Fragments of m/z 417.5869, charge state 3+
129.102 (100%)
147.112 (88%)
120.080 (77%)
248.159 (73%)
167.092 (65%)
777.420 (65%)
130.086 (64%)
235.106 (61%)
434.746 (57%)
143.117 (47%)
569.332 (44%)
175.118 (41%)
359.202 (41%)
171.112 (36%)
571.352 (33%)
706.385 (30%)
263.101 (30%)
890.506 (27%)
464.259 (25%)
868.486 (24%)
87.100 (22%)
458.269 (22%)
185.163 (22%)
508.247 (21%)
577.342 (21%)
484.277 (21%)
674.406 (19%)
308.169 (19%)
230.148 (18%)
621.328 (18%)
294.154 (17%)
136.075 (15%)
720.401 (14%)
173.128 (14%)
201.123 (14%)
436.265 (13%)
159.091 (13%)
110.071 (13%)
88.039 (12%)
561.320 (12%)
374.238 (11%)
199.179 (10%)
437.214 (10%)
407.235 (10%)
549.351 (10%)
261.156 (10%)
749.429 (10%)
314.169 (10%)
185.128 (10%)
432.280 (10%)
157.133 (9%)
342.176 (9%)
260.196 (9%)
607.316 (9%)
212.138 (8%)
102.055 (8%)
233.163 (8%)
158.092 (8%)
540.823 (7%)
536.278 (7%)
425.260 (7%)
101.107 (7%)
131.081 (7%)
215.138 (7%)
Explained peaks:
| m/z | ion |
|---|---|
| 147.112 | y1 |
| 248.159 | y2 |
| 432.280 | y4 |
| 561.320 | y5 |
| 674.406 | y6 |
| 868.486 | y7 |
| 434.746 | y7 2+ |
| 484.277 | y8 2+ |
| 540.823 | y9 2+ |
| 569.332 | y10 2+ |
| 171.112 | b2 |
| 577.342 | b5 |
| 890.506 | b8 |
| 129.102 | y1-H2O |
| 130.086 | y1-NH3 |
| 230.148 | y2-H2O |
| 143.117 | a2 |
| 549.351 | a5 |
| 314.169 | int LEA |
| 407.235 | int LVH(cam) |
| 437.214 | int H(cam)LE |
| 464.259 | int GLVH(cam) |
| 508.247 | int H(cam)LEA |
| 536.278 | int VH(cam)LE |
| 101.107 | imm. K |
| 102.055 | imm. E |
| 110.071 | imm. H |
Peptide call: IGLVH(cam)LEAITK
Confidence: fairly confident, 90%
Other possibilities: n/a
Precursor error: -0.4 ppm
Cleavages seen: 10 of 10
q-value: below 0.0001
Protein: Gfo/Idh/MocA-like oxidoreductase N-terminal domain-containing protein (PTTT1_LOCUS8207, A0A8J9SPY9)
Taxon: Phaeodactylum tricornutum
Residues the ladder does not order: none

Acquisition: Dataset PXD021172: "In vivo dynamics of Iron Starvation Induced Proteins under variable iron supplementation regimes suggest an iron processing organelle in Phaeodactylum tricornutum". Material from Phaeodactylum tricornutum was analysed. Sample conditions: material: cells. The enzyme used for digestion was trypsin. Mass spectrometer: Q Exactive Plus.